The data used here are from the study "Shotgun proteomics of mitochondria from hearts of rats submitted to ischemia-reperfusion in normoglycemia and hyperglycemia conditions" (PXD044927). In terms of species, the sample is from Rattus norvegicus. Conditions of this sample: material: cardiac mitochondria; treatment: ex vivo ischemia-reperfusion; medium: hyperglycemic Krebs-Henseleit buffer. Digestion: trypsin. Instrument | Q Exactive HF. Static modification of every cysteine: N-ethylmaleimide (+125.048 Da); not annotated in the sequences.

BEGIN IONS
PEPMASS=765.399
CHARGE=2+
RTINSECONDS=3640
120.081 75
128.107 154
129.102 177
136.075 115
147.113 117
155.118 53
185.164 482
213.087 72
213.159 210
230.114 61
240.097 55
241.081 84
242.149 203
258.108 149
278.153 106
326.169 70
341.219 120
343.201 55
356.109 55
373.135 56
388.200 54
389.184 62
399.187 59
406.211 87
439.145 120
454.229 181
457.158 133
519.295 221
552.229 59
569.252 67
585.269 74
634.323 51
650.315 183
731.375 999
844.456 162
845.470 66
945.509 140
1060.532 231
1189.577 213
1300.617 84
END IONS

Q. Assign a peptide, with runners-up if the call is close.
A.
#1 VLQEDTLPDLQMK [99%]

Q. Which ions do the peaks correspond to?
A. 129.102 [y1-H2O], 147.113 [y1], 185.164 [a2], 213.087 [int PD], 213.159 [b2], 230.114 [int QE-CO], 240.097 [int QE-H2O], 242.149 [int LQ], 258.108 [int QE], 278.153 [y2], 326.169 [int LPD], 341.219 [b3], 373.135 [int QED], 388.200 [y3-H2O], 389.184 [y3-NH3], 406.211 [y3], 454.229 [int PDLQ], 519.295 [y4], 585.269 [int PDLQM], 634.323 [y5], 650.315 [y11-H2O++], 731.375 [y6], 844.456 [y7], 945.509 [y8], 1060.532 [y9], 1189.577 [y10], 1300.617 [y11-NH3]

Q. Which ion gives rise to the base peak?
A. Peak m/z 731.375 -> y6: the last 6 residues (PDLQMK), charge 1+.